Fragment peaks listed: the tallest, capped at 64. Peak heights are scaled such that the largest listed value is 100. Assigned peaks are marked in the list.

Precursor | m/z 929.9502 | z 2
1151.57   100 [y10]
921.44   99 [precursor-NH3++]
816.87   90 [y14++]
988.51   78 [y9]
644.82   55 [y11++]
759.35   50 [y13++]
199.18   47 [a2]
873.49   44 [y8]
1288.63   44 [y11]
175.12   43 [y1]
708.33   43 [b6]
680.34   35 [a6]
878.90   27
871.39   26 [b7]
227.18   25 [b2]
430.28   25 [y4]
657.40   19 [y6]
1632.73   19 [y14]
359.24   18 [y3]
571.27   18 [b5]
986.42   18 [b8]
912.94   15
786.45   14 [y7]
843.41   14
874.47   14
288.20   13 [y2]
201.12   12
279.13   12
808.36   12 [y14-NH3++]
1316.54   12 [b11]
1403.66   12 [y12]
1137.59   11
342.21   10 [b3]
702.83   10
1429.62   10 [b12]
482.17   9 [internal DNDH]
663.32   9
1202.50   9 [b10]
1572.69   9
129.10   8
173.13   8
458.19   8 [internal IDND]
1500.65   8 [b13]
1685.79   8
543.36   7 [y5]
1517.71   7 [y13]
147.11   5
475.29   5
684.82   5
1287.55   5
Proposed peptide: LIDNDHYDSENIAAIR, probability 0.99
PTMs: none; Precursor mass error: +0.1 ppm; Backbone bonds with an ion: 14 of 15; Protein match: Spectrin alpha chain, erythrocytic 1 (Spta1, P08032); Taxon: Mus musculus; Observed mass: 1857.886 Da; Order not shown by the fragments: none

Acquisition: The sample analysed here came from Mus musculus. Proteolytic enzyme: trypsin. MS used: Q Exactive.